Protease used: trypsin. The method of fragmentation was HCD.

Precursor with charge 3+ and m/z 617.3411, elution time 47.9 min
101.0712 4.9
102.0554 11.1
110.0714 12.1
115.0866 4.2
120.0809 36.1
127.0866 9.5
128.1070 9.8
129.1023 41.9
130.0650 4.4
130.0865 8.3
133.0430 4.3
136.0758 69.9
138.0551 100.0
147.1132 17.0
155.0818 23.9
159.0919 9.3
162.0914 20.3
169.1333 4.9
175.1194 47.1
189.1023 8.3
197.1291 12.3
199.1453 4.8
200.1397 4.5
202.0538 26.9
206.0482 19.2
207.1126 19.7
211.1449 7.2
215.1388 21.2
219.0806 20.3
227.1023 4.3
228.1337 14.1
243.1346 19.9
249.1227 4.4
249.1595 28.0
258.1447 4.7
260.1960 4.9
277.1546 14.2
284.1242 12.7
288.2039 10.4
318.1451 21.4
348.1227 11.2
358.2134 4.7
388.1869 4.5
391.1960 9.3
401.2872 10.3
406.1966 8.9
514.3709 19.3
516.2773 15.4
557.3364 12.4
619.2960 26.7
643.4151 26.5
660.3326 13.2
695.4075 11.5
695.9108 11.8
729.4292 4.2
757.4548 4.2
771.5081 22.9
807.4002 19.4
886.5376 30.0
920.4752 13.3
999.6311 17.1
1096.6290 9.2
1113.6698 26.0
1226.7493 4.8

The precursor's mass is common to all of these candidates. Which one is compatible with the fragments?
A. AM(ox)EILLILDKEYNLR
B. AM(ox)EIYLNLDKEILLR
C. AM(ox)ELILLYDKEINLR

It is B, AM(ox)EIYLNLDKEILLR.

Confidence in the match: 99%
What each peak is: Imm-E 102.0554; Imm-Y 136.0758; b2-CH4SO 155.0818; y1 175.1194; b2 219.0806; b3-CH4SO 284.1242; y2 288.2039; b3 348.1227; int EIY-H2O 388.1869; int YLN 391.1960; y3 401.2872; int EIY 406.1966; y4 514.3709; y9 2+ 557.3364; y5 643.4151; y11 2+ 695.4075; y11 2+ 13C 695.9108; y6 771.5081; y7 886.5376; y8 999.6311; y9-NH3 1096.6290; y9 1113.6698; y10 1226.7493